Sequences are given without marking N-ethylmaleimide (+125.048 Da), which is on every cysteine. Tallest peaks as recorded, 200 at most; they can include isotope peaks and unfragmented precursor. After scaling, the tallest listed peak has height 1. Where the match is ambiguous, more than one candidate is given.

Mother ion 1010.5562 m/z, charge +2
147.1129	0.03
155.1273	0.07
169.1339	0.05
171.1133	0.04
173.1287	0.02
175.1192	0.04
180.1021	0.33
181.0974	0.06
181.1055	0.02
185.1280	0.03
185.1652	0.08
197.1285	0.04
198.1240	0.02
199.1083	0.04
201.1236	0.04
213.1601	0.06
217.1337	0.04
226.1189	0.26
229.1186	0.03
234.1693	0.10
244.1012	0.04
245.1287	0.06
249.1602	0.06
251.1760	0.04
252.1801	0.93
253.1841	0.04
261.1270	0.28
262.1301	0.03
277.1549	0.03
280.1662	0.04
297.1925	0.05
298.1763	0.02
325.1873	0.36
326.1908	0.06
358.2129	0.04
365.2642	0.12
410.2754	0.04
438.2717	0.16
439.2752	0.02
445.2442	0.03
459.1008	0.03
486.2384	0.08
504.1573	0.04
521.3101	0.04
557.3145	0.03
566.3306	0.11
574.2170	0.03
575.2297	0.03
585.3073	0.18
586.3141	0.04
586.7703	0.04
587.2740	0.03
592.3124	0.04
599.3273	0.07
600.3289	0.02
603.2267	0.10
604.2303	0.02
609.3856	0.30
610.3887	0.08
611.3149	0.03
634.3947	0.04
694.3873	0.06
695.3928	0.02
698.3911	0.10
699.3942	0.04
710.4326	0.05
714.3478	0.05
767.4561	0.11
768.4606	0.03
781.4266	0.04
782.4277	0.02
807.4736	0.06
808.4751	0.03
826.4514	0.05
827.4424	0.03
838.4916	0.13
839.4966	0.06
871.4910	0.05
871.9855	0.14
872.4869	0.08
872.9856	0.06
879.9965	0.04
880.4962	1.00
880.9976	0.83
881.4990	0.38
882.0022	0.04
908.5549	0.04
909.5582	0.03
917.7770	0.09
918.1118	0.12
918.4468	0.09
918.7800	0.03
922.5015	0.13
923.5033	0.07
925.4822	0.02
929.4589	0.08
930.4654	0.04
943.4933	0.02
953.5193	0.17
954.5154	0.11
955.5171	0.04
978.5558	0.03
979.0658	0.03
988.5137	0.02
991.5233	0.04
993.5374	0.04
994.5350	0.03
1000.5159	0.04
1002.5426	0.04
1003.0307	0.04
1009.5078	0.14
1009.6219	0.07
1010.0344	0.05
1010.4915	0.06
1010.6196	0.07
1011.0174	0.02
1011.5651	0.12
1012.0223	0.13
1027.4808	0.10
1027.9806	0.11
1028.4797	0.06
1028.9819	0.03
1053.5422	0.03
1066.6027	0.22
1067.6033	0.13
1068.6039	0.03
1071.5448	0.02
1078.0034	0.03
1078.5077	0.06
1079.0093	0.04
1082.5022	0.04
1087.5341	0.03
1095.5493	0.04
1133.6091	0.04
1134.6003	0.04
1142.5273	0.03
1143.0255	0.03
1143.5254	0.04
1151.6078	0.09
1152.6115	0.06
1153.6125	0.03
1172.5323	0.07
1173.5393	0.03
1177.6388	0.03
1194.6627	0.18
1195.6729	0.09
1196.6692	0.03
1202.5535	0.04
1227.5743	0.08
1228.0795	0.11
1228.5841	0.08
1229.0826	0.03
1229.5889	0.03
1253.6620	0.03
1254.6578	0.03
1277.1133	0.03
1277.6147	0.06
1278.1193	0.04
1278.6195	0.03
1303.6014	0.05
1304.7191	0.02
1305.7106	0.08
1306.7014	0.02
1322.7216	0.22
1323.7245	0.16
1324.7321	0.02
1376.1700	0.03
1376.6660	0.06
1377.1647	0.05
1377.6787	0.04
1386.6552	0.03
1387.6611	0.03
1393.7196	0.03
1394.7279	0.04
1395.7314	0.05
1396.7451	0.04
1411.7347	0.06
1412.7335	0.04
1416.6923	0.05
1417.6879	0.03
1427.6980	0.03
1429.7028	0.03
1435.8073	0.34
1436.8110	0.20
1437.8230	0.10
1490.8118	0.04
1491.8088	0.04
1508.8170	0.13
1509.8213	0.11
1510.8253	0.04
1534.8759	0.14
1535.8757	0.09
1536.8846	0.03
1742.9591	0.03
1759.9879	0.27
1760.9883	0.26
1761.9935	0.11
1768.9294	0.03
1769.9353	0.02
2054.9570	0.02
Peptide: LM[+15.9949]PQVLQQLDAGTPFIPK[+8.0142] 99%
Calculated monoisotopic mass: 2019.0954 Da | Error: +1.2 ppm | Share of listed intensity explained: 65% | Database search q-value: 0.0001 | From protein: Carboxylic ester hydrolase (alpha-Est7, Q9VIB5) | Position in protein: 362-379 | Taxon: Drosophila melanogaster | Stretches of unproven order: L1-M2, P3-Q4, P14-F15
Fragment annotation: y1 = 155.1273, y2 = 252.1801, y3 = 365.2642, y5 = 609.3856, y6 = 710.4326, y7 = 767.4561, y8 = 838.4916, y9 = 953.5193, y10 = 1066.6027, y11 = 1194.6627, y12 = 1322.7216, y13 = 1435.8073, y14 = 1534.8759, y16 = 1759.9879, y16 2+ = 880.4962, b2 = 261.1270, b4 = 486.2384, b5 = 585.3073, b6 = 698.3911, b7 = 826.4514, b11 = 1253.6620, b13 = 1411.7347, b16 = 1768.9294, y2-H2O = 234.1693, y11-NH3 = 1177.6388, y12-H2O = 1304.7191, y16-NH3 = 1742.9591, y16-H2O 2+ = 871.4910, y16-NH3 2+ = 871.9855, b2-CH4SO = 197.1285, b5-CH4SO = 521.3101, b6-CH4SO = 634.3947, b13-H2O = 1393.7196, a5 = 557.3145, prec-CH4SO 2+ = 978.5558, int. TP-CO = 171.1133, int. TP-H2O = 181.0974, int. VL-CO = 185.1652, int. PQ-CO = 198.1240, int. TP = 199.1083, int. LD-CO = 201.1236, int. VL = 213.1601, int. PF-CO = 217.1337, int. PQ = 226.1189, int. LD = 229.1186, int. PF = 245.1287, int. PQV = 325.1873, int. PFI = 358.2129, int. PQVL = 438.2717, int. PQVLQ = 566.3306, int. PQVLQQ = 694.3873, y2 13C = 253.1841, b2 13C = 262.1301, int. PQV 13C = 326.1908, int. PQVL 13C = 439.2752, b5 13C = 586.3141, y5 13C = 610.3887, int. PQVLQQ 13C = 695.3928, b6 13C = 699.3942, y7 13C = 768.4606, y8 13C = 839.4966, y16-NH3 2+ 13C = 872.4869, y16-NH3 2+ 13C2 = 872.9856, y16 2+ 13C = 880.9976, y16 2+ 13C2 = 881.4990, y16 2+ 13C3 = 882.0022, y9 13C = 954.5154, y9 13C2 = 955.5171, prec-CH4SO 2+ 13C = 979.0658, y10 13C = 1067.6033, y10 13C2 = 1068.6039, y11 13C = 1195.6729, y11 13C2 = 1196.6692, b11 13C = 1254.6578, y12 13C = 1323.7245, y12 13C2 = 1324.7321, b13-H2O 13C = 1394.7279, b13-H2O 13C2 = 1395.7314, b13-H2O 13C3 = 1396.7451, b13 13C = 1412.7335, y13 13C = 1436.8110, y13 13C2 = 1437.8230, y14 13C = 1535.8757, y14 13C2 = 1536.8846, y16 13C = 1760.9883, y16 13C2 = 1761.9935, b16 13C = 1769.9353

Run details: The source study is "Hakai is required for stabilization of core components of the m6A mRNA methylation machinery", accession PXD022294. Sample: Drosophila melanogaster. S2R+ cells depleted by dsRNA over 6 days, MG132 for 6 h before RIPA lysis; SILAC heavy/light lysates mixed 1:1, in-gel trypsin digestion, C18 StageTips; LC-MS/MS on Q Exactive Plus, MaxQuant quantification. Experimental condition: strain: S2R+; material: cells; silac mix: Hakai knockdown (heavy) vs lacZ control knockdown (light), forward. Cleaved with trypsin. The mass spectrometer used was Q Exactive Plus, with HCD as the fragmentation method.